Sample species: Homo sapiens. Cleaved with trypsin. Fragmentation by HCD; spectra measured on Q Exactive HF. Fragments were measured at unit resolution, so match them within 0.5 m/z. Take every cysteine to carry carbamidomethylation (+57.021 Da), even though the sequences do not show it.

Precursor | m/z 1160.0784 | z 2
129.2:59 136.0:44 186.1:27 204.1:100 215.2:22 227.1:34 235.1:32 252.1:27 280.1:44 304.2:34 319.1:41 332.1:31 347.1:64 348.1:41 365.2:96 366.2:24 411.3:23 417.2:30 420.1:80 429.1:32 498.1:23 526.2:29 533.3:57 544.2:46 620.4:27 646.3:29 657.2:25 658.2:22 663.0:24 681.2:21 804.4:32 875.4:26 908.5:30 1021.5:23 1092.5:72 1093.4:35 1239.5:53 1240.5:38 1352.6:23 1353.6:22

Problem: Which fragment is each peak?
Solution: 204.1 [y2 +GK], 319.1 [y3 +D], 420.1 [y4 +T], 533.3 [y5 +L], 804.4 [y8 +GTI], 365.2 [b3 +INH], 908.5 [b8], 1021.5 [b9 +L], 1092.5 [b10 +A], 1239.5 [b11 +F], 620.4 [b11^2], 1352.6 [b12 +L], 186.1 [y2-H2O], 347.1 [b3-H2O], 646.3 [b6-H2O or y6], 136.0 [Y immonium], 366.2 [b3 iso1], 1093.4 [b10 iso1], 1240.5 [b11 iso1], 1353.6 [b12 iso1]

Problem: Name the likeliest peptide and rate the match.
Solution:
#1 INHPDSEDLAFLYGTILTDGK, 99%

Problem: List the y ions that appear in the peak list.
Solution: y2, y3, y4, y5 and y8.

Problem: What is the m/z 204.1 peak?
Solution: m/z 204.1 is due to y2, that is, the last 2 residues (GK), charge 1+.